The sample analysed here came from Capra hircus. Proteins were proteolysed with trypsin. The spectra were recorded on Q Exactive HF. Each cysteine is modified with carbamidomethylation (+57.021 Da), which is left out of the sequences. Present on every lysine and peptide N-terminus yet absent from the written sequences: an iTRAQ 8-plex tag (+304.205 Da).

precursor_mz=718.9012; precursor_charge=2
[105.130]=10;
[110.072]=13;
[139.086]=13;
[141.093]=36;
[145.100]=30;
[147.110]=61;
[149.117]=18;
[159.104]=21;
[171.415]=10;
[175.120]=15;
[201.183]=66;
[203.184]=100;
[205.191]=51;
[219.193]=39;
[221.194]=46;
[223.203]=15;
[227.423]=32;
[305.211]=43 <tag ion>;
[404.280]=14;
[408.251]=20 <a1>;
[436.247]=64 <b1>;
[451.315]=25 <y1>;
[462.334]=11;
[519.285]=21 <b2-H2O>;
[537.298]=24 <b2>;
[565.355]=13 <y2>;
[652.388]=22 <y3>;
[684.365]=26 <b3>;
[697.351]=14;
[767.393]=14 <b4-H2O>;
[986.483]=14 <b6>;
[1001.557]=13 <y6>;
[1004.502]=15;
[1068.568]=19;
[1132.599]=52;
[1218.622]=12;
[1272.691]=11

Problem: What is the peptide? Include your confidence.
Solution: MTFTSNK
Confidence: 99%

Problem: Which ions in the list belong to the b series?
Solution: b1, b2, b3 and b6.